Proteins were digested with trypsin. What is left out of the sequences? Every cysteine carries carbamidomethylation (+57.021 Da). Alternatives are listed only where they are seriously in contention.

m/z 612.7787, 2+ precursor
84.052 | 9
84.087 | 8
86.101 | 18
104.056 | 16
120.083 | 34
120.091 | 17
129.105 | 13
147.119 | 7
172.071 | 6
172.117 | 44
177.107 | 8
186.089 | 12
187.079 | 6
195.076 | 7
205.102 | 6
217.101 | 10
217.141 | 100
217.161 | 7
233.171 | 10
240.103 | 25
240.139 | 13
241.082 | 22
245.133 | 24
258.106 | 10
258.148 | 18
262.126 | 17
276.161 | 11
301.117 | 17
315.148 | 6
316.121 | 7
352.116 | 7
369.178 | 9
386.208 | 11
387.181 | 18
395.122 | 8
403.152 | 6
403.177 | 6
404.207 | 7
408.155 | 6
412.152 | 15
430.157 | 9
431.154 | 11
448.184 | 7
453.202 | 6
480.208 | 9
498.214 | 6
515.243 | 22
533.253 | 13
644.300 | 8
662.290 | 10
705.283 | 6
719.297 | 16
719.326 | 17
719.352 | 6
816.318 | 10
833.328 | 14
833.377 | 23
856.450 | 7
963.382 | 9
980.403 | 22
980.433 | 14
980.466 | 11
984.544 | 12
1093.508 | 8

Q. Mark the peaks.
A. y3 +QEK at 404.207 | y4 +E at 533.253 | y5 +E at 662.290 | y6 +G at 719.326 | y7 +N at 833.377 | y8 +F at 980.433 | y9 +L at 1093.508 | b2 +ML at 245.133 | y2-H2O at 258.148 | y3-H2O at 386.208 | y3-NH3 at 387.181 | y4-H2O at 515.243 | y5-H2O at 644.300 | a2 at 217.141 | NGEE internal at 430.157 | FNGE internal at 448.184 | imm(F) at 120.083

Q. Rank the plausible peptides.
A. MLFNGEEQEK
Posterior probability: 99%

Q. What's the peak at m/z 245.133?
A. m/z 245.133 is identified as b2, representing the first 2 residues (ML), charge 1+.

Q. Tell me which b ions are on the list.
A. b2.